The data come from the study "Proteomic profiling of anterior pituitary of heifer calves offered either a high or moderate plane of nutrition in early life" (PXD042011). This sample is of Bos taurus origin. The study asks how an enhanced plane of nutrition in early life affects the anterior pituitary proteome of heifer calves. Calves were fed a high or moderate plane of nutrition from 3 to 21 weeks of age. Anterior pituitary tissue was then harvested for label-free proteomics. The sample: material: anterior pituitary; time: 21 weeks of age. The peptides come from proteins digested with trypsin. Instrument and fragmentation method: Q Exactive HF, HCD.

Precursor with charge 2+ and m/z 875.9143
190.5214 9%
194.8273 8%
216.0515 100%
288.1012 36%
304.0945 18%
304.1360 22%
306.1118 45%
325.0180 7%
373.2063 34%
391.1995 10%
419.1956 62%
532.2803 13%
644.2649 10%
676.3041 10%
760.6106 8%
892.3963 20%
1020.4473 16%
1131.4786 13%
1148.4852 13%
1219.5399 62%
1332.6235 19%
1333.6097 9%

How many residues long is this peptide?
16 amino acid residues.

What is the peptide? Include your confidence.
1) SSMLIAQQTDTSDPEK (0.99)

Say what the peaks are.
y(3)+ = 373.21 | y(6)+ = 676.30 | y(8)+ = 892.40 | y(9)+ = 1020.45 | y(11)+ = 1219.54 | y(12)+ = 1332.62 | b(3)+ = 306.11 | b(4)+ = 419.20 | b(5)+ = 532.28 | y(10)-NH3+ = 1131.48 | b(3)-H2O+ = 288.10 | a(4)+ = 391.20

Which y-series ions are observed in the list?
y3, y6, y8, y9, y11 and y12.

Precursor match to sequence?
The m/z calculates to 875.9118, so the error is +2.8 ppm.